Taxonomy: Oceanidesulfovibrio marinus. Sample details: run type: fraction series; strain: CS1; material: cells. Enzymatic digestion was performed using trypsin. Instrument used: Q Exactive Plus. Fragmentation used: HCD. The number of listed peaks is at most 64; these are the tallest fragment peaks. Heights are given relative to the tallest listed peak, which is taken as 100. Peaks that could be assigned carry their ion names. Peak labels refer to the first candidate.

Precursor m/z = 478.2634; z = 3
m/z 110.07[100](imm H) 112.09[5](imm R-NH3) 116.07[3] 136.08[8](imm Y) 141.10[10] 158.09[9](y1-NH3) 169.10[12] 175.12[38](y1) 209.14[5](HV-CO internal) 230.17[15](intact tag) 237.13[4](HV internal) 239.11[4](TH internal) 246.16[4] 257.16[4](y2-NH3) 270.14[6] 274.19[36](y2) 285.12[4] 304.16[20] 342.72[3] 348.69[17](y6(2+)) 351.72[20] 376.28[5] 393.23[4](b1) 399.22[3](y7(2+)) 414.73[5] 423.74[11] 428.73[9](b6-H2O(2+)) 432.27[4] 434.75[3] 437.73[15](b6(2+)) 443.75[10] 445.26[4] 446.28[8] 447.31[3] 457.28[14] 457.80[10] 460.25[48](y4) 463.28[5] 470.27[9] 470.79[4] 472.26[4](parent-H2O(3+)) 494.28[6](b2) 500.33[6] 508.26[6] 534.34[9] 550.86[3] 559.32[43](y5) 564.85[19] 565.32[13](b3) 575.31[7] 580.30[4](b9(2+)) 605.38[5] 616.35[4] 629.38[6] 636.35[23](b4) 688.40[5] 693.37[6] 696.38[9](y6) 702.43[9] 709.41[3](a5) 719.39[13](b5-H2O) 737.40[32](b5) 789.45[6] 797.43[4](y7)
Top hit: (+229.16)-YTAATHVGEVR
P(correct): 99%
Lower-ranked matches: none in contention
Mods: a TMT 6/10/11-plex tag on the N-terminus
Theoretical neutral mass: 1431.7673 Da
Error: +0.7 ppm
Share of listed intensity explained: 64%
Bond coverage: 9 of 10
Precursor neutral mass: 1431.768 Da